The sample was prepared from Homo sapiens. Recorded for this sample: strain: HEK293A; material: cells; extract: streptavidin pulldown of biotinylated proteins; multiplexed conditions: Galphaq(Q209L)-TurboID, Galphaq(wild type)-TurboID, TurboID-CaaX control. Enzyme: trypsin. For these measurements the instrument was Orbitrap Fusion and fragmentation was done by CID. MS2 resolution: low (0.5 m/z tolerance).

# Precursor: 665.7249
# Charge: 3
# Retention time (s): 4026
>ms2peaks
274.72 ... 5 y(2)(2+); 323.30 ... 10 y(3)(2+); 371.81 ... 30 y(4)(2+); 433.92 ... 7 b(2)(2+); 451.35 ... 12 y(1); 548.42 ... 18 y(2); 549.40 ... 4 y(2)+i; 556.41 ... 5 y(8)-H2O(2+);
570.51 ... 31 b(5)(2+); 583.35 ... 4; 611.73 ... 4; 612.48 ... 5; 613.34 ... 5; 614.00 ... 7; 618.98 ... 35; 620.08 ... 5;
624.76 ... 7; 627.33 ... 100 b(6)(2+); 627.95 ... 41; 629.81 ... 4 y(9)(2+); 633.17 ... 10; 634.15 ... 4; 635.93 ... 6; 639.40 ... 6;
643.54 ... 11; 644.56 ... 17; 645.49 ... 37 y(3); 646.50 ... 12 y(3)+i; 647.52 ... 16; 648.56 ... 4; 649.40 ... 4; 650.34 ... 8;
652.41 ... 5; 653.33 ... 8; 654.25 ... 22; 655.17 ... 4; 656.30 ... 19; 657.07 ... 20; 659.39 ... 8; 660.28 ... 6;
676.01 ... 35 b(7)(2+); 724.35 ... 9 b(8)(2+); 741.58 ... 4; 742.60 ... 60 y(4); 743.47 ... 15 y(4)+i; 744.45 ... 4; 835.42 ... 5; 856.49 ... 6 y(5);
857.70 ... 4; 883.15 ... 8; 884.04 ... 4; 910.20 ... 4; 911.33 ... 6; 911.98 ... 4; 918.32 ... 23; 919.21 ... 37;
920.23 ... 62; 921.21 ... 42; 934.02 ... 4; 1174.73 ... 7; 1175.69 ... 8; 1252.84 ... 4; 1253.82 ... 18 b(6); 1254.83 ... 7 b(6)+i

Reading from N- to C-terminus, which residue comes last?
Lysine [K].

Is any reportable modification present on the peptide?
Yes. On the peptide: a TMTpro tag on the N-terminus, a TMTpro tag on K1 and a TMTpro tag on K10.

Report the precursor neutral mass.
1994.153 Da, the result of (m/z minus 1.00728) times 3.

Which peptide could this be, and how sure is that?
(tmtpro)-K(tmtpro)ESGENPPPK(tmtpro) (confidence 99%)